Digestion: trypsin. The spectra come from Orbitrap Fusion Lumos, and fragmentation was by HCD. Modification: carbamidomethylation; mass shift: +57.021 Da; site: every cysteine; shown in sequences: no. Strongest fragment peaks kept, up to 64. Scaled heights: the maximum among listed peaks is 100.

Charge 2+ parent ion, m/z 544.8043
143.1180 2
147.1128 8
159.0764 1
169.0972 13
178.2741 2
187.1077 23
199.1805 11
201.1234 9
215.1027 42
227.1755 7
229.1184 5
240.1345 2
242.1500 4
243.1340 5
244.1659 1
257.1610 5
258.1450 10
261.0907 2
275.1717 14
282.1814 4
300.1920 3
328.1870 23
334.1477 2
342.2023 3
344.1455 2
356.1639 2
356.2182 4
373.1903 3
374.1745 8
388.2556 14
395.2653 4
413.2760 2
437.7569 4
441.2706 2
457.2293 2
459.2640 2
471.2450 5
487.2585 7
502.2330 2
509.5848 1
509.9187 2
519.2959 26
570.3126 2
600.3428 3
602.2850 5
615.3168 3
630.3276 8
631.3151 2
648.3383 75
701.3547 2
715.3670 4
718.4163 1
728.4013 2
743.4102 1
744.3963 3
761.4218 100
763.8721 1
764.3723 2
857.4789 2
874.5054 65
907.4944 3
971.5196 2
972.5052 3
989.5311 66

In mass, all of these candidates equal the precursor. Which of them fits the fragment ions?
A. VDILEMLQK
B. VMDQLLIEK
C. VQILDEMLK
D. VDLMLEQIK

Final answer: A, VDILEMLQK.

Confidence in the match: 0.99
Annotated peaks: 761.4218: y6; 648.3383: y5; 989.5311: y8; 874.5054: y7; 215.1027: b2; 519.2959: y4; 187.1077: a2; 328.1870: b3; 275.1717: y2; 388.2556: y3; 199.1805: internal-IL-CO; 258.1450: y2-NH3; 201.1234: internal-DI-CO; 630.3276: y5-H2O; 147.1128: y1; 374.1745: internal-LEM; 487.2585: internal-ILEM; 227.1755: internal-IL; 257.1610: y2-H2O; 243.1340: internal-LE; 229.1184: internal-DI; 471.2450: internal-DILE; 437.7569: y7^2; 242.1500: internal-LQ; 356.2182: internal-ILE; 300.1920: a3; 373.1903: internal-MLQ; 342.2023: internal-DIL; 744.3963: y6-NH3; 972.5052: y8-NH3; 413.2760: a4; 570.3126: b5; 701.3547: b6; 631.3151: y5-NH3; 857.4789: y7-NH3; 441.2706: b4; 261.0907: internal-EM; 356.1639: internal-LEM-H2O; 502.2330: internal-EMLQ; 971.5196: y8-H2O; 743.4102: y6-H2O